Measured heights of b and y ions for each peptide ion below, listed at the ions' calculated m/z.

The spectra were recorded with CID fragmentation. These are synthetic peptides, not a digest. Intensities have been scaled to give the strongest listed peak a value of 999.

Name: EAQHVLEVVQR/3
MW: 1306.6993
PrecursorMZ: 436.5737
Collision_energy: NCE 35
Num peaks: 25
175.119 270 y1
201.087 230 b2
251.161 370 y4++
283.140 140 b5++
303.178 599 y2
315.682 190 y5++
329.146 50 b3
339.682 90 b6++
372.224 120 y6++
402.246 999 y3
404.203 160 b7++
421.758 150 y7++
453.738 80 b8++
466.204 20 b4
490.288 80 y8++
501.314 619 y4
503.272 80 b9++
554.317 170 y9++
565.273 30 b5
567.301 60 b10++
630.357 500 y5
678.357 20 b6
743.441 20 y6
807.400 40 b7
906.468 10 b8

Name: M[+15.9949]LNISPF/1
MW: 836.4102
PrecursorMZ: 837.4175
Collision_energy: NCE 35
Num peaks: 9
261.127 60 b2
263.139 30 y2
350.171 60 y3
375.170 130 b3
488.254 380 b4
575.286 999 b5
577.298 40 y5
672.339 190 b6
690.382 40 y6

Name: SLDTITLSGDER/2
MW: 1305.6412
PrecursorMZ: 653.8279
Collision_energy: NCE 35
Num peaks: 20
201.123 20 b2
304.162 100 y2
316.150 50 b3
417.198 90 b4
419.188 50 y3
476.210 450 y4
530.282 290 b5
553.770 60 y10++
563.242 639 y5
631.330 120 b6
676.326 230 y6
744.414 160 b7
777.374 999 y7
831.446 210 b8
888.467 10 b9
890.458 110 y8
991.505 80 y9
1003.494 50 b10
1106.532 140 y10
1132.537 10 b11

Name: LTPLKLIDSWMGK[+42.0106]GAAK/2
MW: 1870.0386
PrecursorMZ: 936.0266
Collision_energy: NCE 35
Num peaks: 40
312.192 10 b3
346.208 40 y4
425.276 30 b4
445.731 10 y8++
489.247 30 y9++
516.314 50 y5
553.371 30 b5
573.336 170 y6
603.303 10 y11++
649.862 20 b11++
659.845 20 y12++
666.455 140 b6
678.373 20 b12++
704.376 160 y7
723.892 140 y13++
763.426 20 b13++
779.539 150 b7
780.434 60 y14++
791.937 60 b14++
827.455 30 b15++
828.961 999 y15++
862.974 90 b16++
879.485 80 y16++
890.455 160 y8
894.566 649 b8
977.487 999 y9
981.598 60 b9
1092.514 380 y10
1167.677 60 b10
1205.598 350 y11
1298.718 110 b11
1318.682 400 y12
1355.739 20 b12
1446.777 80 y13
1525.845 80 b13
1559.861 20 y14
1582.866 20 b14
1653.903 20 b15
1656.914 20 y15
1724.940 40 b16

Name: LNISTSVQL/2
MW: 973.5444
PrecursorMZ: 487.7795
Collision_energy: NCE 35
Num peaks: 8
228.134 250 b2
260.160 250 y2
359.229 999 y3
428.250 125 b4
446.261 250 y4
616.330 749 b6
715.398 749 b7
843.457 250 b8

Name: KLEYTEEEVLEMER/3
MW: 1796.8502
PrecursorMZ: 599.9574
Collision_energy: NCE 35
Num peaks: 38
175.119 90 y1
186.118 10 b3++
242.186 50 b2
267.650 40 b4++
282.626 30 y4++
304.162 150 y2
318.174 20 b5++
339.168 220 y5++
371.229 70 b3
382.695 40 b6++
388.702 150 y6++
435.202 430 y3
447.216 30 b7++
453.223 90 y7++
511.737 220 b8++
517.745 100 y8++
534.292 180 b4
561.272 519 b9++
564.245 999 y4
582.266 799 y9++
617.814 649 b10++
632.790 110 y10++
635.340 40 b5
677.329 689 y5
682.335 689 b11++
714.322 100 y11++
747.855 200 b12++
764.383 140 b6
776.397 260 y6
778.843 569 y12++
812.377 260 b13++
835.385 370 y13++
893.425 50 b7
905.440 40 y7
1022.468 200 b8
1034.482 20 y8
1121.536 190 b9
1234.620 20 b10

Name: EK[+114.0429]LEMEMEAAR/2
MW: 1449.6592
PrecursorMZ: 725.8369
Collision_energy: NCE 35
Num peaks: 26
246.156 90 y2
317.193 250 y3
353.663 20 y6++
372.188 190 b2
373.181 20 b5++
437.702 20 b6++
446.236 370 y4
483.705 30 y8++
485.272 230 b3
503.223 20 b7++
540.247 20 y9++
577.276 549 y5
603.262 10 b9++
614.314 50 b4
638.781 20 b10++
661.316 120 y10++
706.319 539 y6
745.355 30 b5
837.359 769 y7
874.398 80 b6
966.402 839 y8
1005.438 80 b7
1079.486 999 y9
1134.481 70 b8
1205.518 40 b9
1276.555 40 b10

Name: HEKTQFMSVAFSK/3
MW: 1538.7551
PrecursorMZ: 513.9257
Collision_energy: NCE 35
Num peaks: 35
147.113 20 y1
191.110 20 y3++
198.106 20 b3++
226.629 20 y4++
234.145 140 y2
248.629 70 b4++
267.109 150 b2
276.163 20 y5++
312.659 20 b5++
381.213 210 y3
385.199 50 y7++
386.193 140 b6++
395.204 70 b3
451.713 140 b7++
452.250 330 y4
458.733 80 y8++
495.229 959 b8++
496.251 310 b4
522.763 30 y9++
544.763 50 b9++
551.319 220 y5
573.287 30 y10++
580.282 90 b10++
624.310 110 b5
637.334 160 y11++
638.351 999 y6
653.816 70 b11++
697.332 80 b12++
701.855 200 y12++
769.391 519 y7
771.378 60 b6
916.460 190 y8
989.451 20 b8
1145.566 20 y10
1159.556 20 b10